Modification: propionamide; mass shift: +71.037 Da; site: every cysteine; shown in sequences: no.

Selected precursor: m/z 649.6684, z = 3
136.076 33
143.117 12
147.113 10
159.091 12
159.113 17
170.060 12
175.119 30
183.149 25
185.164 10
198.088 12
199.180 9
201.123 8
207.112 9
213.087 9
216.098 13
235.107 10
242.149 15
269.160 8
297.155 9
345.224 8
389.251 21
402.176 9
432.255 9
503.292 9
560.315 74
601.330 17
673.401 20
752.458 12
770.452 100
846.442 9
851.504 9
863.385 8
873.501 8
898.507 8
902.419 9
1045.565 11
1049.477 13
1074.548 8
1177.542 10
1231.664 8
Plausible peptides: {"GASVYTHWFQPLGASGLR": 0.99}
Modified residues: none | Chemical formula: C90H131N25O24 | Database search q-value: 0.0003 | Protein match: GS catalytic domain-containing protein (PANT1444_LOCUS1735, A0A7S0DYV9) | Order not fixed by the main ion series: G1-S3, V4-H7, G16-L17
Assigned peaks: 136.076: imm. Y | 159.091: imm. W | 175.119: y1 | 198.088: b3-H2O | 216.098: b3 | 242.149: LGA internal | 297.155: b4-H2O | 345.224: y3 | 402.176: YTH internal | 432.255: y4 | 503.292: y5 | 560.315: y6 | 673.401: y7 | 770.452: y8 | 898.507: y9 | 902.419: b8 | 1045.565: y10 | 1049.477: b9 | 1177.542: b10 | 1231.664: y11

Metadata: Experimental condition: method: Q Exactive HF. Peptides were generated by digestion with trypsin. Fragmentation mode: HCD.